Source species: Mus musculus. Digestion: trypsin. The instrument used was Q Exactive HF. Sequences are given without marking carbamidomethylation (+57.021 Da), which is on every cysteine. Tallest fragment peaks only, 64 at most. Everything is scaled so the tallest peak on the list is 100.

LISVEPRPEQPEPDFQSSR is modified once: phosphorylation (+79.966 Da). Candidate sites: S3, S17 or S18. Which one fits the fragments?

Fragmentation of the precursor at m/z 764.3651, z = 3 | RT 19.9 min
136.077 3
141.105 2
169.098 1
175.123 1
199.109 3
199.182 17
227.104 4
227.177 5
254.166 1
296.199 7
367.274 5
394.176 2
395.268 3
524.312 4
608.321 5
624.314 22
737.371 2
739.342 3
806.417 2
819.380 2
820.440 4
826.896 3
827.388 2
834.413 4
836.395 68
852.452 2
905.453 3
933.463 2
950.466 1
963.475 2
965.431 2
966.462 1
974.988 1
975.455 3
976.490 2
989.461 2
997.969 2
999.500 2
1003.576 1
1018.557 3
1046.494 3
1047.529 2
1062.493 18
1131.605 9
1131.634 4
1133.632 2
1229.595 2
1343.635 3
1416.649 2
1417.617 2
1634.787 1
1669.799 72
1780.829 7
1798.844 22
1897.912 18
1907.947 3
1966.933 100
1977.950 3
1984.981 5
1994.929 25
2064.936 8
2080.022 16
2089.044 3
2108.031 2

Site assignment: S3 (LIS(+79.97)VEPRPEQPEPDFQSSR). The observation of y7 at 836.395, y14 at 1669.799 and y15 at 1798.844 is consistent with S3 and inconsistent with S17. The observation of y7 at 836.395, y14 at 1669.799 and y15 at 1798.844 is consistent with S3 and inconsistent with S18.

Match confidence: 0.99
Interpreted peaks: y1 +R (175.123); y5 (624.314); y6 +D (739.342); y7 +P (836.395); y8 +E (965.431); y9 +P (1062.493); y12 +PEQ (1416.649); y14 +PR (1669.799); y15 +E (1798.844); y16 +V (1897.912); b2 +LI (227.177); b3 +S(+79.97) (394.176); b10 (1229.595); y14-NH3(2+) (826.896); y15-H2O (1780.829); y17-H3PO4 (1966.933); y18-H3PO4 (2080.022); b3-H3PO4 (296.199); b4-H3PO4 (395.268); b5-H3PO4 (524.312); a2 (199.182); EP-CO internal (199.109); EP internal (227.104); PRPEQ internal (608.321)